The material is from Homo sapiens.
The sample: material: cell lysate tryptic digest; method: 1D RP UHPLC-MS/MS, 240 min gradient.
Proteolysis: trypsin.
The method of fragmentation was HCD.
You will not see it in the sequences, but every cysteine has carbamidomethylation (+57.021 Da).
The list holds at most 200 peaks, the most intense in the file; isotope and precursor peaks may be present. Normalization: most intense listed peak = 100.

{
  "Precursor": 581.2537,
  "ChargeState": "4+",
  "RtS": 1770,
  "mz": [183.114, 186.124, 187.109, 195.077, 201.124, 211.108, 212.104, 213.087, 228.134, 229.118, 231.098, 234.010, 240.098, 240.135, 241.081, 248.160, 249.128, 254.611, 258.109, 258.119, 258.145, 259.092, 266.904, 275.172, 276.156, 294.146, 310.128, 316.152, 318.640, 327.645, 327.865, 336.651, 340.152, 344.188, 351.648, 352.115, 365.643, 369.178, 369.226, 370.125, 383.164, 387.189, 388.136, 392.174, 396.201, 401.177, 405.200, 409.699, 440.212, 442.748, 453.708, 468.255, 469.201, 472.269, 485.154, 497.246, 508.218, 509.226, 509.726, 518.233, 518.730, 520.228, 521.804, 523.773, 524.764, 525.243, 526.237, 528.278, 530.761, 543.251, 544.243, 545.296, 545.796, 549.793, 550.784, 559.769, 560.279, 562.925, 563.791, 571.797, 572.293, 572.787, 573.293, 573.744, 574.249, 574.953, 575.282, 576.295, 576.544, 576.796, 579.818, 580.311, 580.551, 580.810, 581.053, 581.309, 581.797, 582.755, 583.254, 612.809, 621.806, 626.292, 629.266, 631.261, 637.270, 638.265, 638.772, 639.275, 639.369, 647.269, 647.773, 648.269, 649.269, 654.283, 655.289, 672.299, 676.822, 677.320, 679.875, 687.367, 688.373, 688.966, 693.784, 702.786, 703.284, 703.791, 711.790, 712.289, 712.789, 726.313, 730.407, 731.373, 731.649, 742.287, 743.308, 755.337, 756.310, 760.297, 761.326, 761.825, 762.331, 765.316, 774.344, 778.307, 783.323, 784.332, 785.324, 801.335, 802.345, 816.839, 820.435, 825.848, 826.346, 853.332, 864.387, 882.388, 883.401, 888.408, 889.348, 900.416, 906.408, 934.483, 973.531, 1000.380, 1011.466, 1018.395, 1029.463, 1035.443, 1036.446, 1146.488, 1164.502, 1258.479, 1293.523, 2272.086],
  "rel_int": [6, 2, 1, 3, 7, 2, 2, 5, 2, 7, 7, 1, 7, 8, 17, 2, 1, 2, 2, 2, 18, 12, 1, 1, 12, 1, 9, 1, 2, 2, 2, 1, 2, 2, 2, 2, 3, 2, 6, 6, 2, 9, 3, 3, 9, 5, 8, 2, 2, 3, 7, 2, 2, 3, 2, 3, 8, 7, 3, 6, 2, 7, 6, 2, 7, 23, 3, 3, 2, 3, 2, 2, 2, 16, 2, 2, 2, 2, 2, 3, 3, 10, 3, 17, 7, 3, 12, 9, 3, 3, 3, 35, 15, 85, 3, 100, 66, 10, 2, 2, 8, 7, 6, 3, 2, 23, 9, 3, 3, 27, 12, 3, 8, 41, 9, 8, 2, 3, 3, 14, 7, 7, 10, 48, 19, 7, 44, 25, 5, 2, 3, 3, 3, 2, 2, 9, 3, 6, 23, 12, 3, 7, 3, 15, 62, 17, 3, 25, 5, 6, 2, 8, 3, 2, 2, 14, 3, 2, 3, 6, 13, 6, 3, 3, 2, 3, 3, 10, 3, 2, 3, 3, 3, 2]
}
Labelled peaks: 276.16 y(2)+, 405.20 y(3)+, 520.23 y(4)+, 649.27 y(5)+, 778.31 y(6)+, 906.41 y(7)+, 453.71 y(7)++, 1035.44 y(8)+, 518.23 y(8)++, 1164.50 y(9)+, 1293.52 y(10)+, 647.27 y(10)++, 711.79 y(11)++, 761.33 y(12)++, 825.85 y(13)++, 688.97 y(16)+++, 731.65 y(17)+++, 258.11 b(2)+, 543.25 b(4)+, 672.30 b(5)+, 336.65 b(5)++, 801.34 b(6)+, 401.18 b(6)++, 900.42 b(7)+, 1029.46 b(8)+, 258.15 y(2)-H2O+, 387.19 y(3)-H2O+, 631.26 y(5)-H2O+, 760.30 y(6)-H2O+, 888.41 y(7)-H2O+, 1146.49 y(9)-H2O+, 573.74 y(9)-H2O++, 638.27 y(10)-H2O++, 702.79 y(11)-H2O++, 816.84 y(13)-H2O++, 240.10 b(2)-H2O+, 241.08 b(2)-NH3+, 396.20 b(3)-H2O+, 525.24 b(4)-H2O+, 526.24 b(4)-NH3+, 654.28 b(5)-H2O+, 327.65 b(5)-H2O++, 783.32 b(6)-H2O+, 392.17 b(6)-H2O++, 882.39 b(7)-H2O+, 201.12 EV-CO internal, 211.11 EV-H2O internal, 229.12 EV internal, 231.10 EE-CO internal, 259.09 EE internal, 370.13 EEE-H2O internal, 388.14 EEE internal, 518.73 y(8)++ iso1, 574.25 y(9)-H2O++ iso1, 638.77 y(10)-H2O++ iso1, 639.28 y(10)-H2O++ iso2, 647.77 y(10)++ iso1, 648.27 y(10)++ iso2, 655.29 b(5)-H2O+ iso1, 703.28 y(11)-H2O++ iso1, 703.79 y(11)-H2O++ iso2, 712.29 y(11)++ iso1, 712.79 y(11)++ iso2, 761.83 y(12)++ iso1, 762.33 y(12)++ iso2, 784.33 b(6)-H2O+ iso1, 802.35 b(6)+ iso1, 826.35 y(13)++ iso1, 1036.45 y(8)+ iso1
Possible identities: {"EQREEEVEEEEKEEDEEK": "99%"}
PTMs: none; Molecular formula: C92H144N24O46; Share of listed intensity explained: 53%; Organism: Homo sapiens; Measured neutral mass: 2320.986 Da; Residues whose order the peaks leave open: R3-E4, E17-K18